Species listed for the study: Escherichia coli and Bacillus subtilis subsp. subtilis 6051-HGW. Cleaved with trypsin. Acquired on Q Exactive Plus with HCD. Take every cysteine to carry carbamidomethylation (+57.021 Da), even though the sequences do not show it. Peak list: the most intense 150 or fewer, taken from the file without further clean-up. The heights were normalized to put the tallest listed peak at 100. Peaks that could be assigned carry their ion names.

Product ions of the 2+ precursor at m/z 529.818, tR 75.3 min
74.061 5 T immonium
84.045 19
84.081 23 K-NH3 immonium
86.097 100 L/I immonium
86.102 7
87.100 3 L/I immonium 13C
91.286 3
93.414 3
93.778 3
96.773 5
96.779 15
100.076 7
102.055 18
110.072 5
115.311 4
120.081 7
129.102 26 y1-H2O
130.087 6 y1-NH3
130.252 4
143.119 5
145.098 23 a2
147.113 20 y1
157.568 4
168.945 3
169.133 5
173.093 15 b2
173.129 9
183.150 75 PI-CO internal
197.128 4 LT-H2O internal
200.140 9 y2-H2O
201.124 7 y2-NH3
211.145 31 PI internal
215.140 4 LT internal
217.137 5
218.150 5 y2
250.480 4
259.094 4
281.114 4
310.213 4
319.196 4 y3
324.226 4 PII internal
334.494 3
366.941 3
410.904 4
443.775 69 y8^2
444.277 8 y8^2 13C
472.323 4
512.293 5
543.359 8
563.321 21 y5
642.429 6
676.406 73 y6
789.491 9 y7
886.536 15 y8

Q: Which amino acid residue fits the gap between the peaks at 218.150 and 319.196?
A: Here the gap is 101.046, a match for threonine (T) with its residue mass of 101.048.

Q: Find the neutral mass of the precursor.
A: Result 1057.621 Da; calc: (m/z − 1.00728) × 2.

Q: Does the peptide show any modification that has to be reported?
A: No, none to report.

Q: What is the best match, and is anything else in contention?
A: ATPIIMLTAK (prob. 0.99)

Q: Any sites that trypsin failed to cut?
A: None.